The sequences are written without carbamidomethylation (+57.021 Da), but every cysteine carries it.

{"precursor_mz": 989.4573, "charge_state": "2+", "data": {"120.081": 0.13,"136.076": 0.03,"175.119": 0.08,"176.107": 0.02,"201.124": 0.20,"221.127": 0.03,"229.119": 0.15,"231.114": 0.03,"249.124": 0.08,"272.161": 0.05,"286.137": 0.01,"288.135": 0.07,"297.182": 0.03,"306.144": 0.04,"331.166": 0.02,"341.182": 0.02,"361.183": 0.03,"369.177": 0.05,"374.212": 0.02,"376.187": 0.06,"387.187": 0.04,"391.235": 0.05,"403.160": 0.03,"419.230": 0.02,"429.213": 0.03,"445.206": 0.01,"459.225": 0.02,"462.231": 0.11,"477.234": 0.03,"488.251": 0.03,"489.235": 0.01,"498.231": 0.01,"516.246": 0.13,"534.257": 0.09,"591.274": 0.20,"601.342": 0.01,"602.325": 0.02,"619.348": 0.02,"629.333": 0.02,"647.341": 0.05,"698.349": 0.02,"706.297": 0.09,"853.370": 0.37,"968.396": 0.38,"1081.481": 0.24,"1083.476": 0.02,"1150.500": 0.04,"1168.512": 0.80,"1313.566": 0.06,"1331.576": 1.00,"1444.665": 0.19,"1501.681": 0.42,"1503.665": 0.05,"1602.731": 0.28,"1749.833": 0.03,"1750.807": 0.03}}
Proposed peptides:
1) DIFTGLYSLDFDETGER [0.99]
Modified residues: none
Chemical formula: C88H128N20O32
Calculated monoisotopic mass: 1976.9004 Da
Matched intensity: 91%
Cleavages seen: 14 of 16
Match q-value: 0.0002
From protein: Glutathione synthetase (LOC113494305, A0A7E5VJC9)
Taxon: Trichoplusia ni
Neutral mass: 1976.900 Da
Fragment ions:
y11 1331.576
y10 1168.512
y13 1501.681
y8 968.396
y7 853.370
y14 1602.731
y9 1081.481
a2 201.124
y5 591.274
y12 1444.665
b2 229.119
immonium F 120.081
b5-H2O 516.246
y4 462.231
b5 534.257
y6 706.297
internal FT 249.124
y1 175.119
internal FTG-H2O 288.135
y11-H2O 1313.566
b3 376.187
b6 647.341
internal TGL 272.161
internal FTG 306.144
y10-H2O 1150.500
y3 361.183
immonium Y 136.076
internal FT-CO 221.127
internal FT-H2O 231.114
b4 477.234
internal IFTG 419.230
a6 619.348
b6-H2O 629.333
b4-H2O 459.225
y4-NH3 445.206

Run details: The study covers Spodoptera frugiperda and Trichoplusia ni. Proteolytic enzyme: trypsin. Peaks come from MaxQuant's processed lists, in which most multiply charged fragments are given as 1+.